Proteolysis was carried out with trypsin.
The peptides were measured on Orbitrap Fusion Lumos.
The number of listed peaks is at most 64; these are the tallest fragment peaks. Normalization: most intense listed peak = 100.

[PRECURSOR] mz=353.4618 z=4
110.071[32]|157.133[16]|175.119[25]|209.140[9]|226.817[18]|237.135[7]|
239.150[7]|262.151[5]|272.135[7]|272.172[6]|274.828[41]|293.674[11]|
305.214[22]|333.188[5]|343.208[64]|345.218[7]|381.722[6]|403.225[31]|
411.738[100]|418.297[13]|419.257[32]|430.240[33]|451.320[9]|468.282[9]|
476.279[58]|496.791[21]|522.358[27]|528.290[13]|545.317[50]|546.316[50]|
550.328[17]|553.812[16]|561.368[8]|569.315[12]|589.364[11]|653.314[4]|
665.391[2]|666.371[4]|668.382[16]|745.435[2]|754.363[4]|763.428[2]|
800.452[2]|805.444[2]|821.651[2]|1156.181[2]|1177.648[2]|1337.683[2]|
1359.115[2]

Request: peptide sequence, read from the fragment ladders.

The precursor, m/z 353.4618 with charge state 4+, has neutral mass 1409.818 Da.

Here is the y series, read from the C-terminus and starting from water plus a proton (19.018):
y1 175.119: +156.101 = R
y2 262.151: +87.032 = S
y3 333.188: +71.037 = A
y4 430.240: +97.052 = P
Step from the final y ion to the whole peptide (MH+): 980.59 = a gap that this step does not resolve

b fragments, read from the N-terminus, starting with one proton (1.007):
b1 419.257: +418.250 = N with the terminal +304.21
b2 476.279: +57.022 = G
b3 589.364: +113.085 = L/I

Joining the ladders at b 589.364 and y 430.240: 392.23 = a gap that this step does not resolve

Reading, N- to C-terminus: [TMTpro]-NGL[392.23 Da]PASR (unresolved stretches are given as masses). I and L are not distinguished.

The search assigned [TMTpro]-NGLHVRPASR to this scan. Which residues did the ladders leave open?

Gap 392.23 -> HVR (392.228)
Peptide mass: 1409.818 Da (calculated).

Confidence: 99%
Peaks accounted for:
m/z 411.738: y7²⁺
m/z 343.208: y6²⁺
m/z 476.279: b2
m/z 274.828: y7³⁺
m/z 430.240: y4
m/z 110.071: imm(H)
m/z 419.257: b1
m/z 403.225: y7-NH3²⁺
m/z 175.119: y1
m/z 305.214: intact tag
m/z 496.791: y9²⁺
m/z 668.382: y6-NH3
m/z 569.315: y5-NH3
m/z 293.674: y5²⁺
m/z 589.364: b3
m/z 468.282: y8²⁺
m/z 209.140: int HV-CO
m/z 561.368: a3
m/z 237.135: int HV
m/z 262.151: y2
m/z 333.188: y3
m/z 805.444: y7-NH3